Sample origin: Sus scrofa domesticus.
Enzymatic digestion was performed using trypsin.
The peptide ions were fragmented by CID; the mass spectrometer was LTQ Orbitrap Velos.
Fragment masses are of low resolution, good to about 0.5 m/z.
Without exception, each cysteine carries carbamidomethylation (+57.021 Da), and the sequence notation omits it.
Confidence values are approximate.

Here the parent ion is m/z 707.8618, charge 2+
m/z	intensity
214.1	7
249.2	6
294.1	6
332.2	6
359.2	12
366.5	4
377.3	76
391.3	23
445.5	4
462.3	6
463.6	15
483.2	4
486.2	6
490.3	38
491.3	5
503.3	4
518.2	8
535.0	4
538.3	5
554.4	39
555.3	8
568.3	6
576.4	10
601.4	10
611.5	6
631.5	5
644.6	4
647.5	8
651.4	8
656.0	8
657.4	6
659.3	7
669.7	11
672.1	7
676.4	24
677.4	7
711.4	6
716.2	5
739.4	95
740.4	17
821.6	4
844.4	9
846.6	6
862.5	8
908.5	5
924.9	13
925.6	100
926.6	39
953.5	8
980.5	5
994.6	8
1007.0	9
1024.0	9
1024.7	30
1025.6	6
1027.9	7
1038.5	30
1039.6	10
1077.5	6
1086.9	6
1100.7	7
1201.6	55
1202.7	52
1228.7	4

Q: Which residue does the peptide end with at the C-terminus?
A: K, that is, lysine.

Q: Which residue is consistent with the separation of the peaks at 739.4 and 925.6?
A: Gap: 186.2 | Match: tryptophan (W) | Residue mass: 186.1

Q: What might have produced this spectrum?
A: NVYIWGQYPFK
Posterior probability: 99%

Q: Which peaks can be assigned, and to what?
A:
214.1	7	b(2)
249.2	6	n/a
294.1	6	y(2)
332.2	6	n/a
359.2	12	b(3)-H2O
366.5	4	n/a
377.3	76	b(3)
391.3	23	y(3)
445.5	4	n/a
462.3	6	a(4)
463.6	15	y(7) 2+
483.2	4	n/a
486.2	6	n/a
490.3	38	b(4)
491.3	5	b(4) isotope
503.3	4	n/a
518.2	8	n/a
535.0	4	n/a
538.3	5	n/a
554.4	39	y(4)
555.3	8	y(4) isotope
568.3	6	n/a
576.4	10	n/a
601.4	10	y(9) 2+
611.5	6	n/a
631.5	5	n/a
644.6	4	n/a
647.5	8	n/a
651.4	8	n/a
656.0	8	n/a
657.4	6	n/a
659.3	7	b(5)-NH3
669.7	11	n/a
672.1	7	n/a
676.4	24	b(5)
677.4	7	b(5) isotope
711.4	6	n/a
716.2	5	n/a
739.4	95	y(6)
740.4	17	y(6) isotope
821.6	4	n/a
844.4	9	b(7)-NH3
846.6	6	n/a
862.5	8	n/a
908.5	5	y(7)-NH3
924.9	13	n/a
925.6	100	y(7)
926.6	39	y(7) isotope
953.5	8	n/a
980.5	5	n/a
994.6	8	n/a
1007.0	9	n/a
1024.0	9	n/a
1024.7	30	b(8)
1025.6	6	b(8) isotope
1027.9	7	n/a
1038.5	30	y(8)
1039.6	10	y(8) isotope
1077.5	6	n/a
1086.9	6	n/a
1100.7	7	n/a
1201.6	55	y(9)
1202.7	52	y(9) isotope
1228.7	4	n/a

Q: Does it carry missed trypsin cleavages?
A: None.

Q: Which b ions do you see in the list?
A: b2, b3, b4, b5 and b8.

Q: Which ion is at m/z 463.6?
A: m/z 463.6 = y(7) 2+; the last 7 residues (WGQYPFK), charge 2+.

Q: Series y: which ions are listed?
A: y2, y3, y4, y6, y7, y8 and y9.